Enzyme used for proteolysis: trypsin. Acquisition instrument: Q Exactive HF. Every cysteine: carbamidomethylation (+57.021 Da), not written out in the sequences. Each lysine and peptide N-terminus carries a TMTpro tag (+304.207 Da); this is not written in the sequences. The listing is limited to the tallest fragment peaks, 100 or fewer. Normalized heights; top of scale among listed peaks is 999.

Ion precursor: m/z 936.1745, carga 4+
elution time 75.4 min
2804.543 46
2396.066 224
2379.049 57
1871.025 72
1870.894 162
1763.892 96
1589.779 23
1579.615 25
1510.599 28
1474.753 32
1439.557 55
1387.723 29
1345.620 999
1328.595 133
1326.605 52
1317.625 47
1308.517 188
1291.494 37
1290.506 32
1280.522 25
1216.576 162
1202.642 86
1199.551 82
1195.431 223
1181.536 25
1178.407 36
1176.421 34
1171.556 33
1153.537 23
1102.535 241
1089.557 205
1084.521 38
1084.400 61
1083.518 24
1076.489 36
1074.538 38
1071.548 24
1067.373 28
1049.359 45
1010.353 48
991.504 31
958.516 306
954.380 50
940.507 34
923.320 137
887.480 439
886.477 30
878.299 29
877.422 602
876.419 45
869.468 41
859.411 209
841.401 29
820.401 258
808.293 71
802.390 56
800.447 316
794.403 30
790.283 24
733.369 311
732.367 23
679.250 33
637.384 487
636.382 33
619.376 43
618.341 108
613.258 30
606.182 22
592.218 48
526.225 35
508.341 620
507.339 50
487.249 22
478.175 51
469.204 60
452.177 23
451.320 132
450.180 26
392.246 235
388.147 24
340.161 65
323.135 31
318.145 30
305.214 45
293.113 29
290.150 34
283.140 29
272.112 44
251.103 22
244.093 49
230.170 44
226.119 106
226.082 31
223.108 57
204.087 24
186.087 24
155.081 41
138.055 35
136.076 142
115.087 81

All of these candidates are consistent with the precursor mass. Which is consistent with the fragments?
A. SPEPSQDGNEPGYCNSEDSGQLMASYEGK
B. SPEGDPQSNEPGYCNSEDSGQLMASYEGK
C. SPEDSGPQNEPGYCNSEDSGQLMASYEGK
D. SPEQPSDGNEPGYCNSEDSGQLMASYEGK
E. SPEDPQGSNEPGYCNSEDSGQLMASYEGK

Selected: C, SPEDSGPQNEPGYCNSEDSGQLMASYEGK. Ion matches (b and y): 16 for A, 16 for B, 19 for C, 16 for D and 17 for E.

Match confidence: 0.99
Annotation: {"imm(Y)": 136.076, "internal GP": 155.081, "internal GQ": 186.087, "internal SY-28": 223.108, "internal NE-18": 226.082, "internal PQ": 226.119, "internal NE": 244.093, "internal SY": 251.103, "internal GPQ": 283.140, "internal YE": 293.113, "intact tag": 305.214, "internal PGY": 318.145, "internal PQN": 340.161, "internal DSGQ": 388.147, "b(1)": 392.246, "y(1)": 451.320, "internal PQNE": 469.204, "internal PGYC": 478.175, "y(2)": 508.341, "internal PGYCN": 592.218, "b(3)": 618.341, "y(3)-18": 619.376, "y(3)": 637.384, "internal PGYCNS": 679.250, "b(4)": 733.369, "y(4)": 800.447, "b(5)-18": 802.390, "b(5)": 820.401, "b(6)-18": 859.411, "y(5)-18": 869.468, "b(6)": 877.422, "y(5)": 887.480, "y(6)-18": 940.507, "y(6)": 958.516, "y(7)-18": 1071.548, "a(8)": 1074.538, "b(8)-18": 1084.521, "y(7)": 1089.557, "b(8)": 1102.535, "b(9)-17": 1199.551, "y(8)": 1202.642, "b(9)": 1216.576, "a(10)": 1317.625, "b(10)-17": 1328.595, "b(10)": 1345.620, "y(10)": 1387.723, "y(11)": 1474.753, "y(12)": 1589.779, "y(19)-18": 2379.049}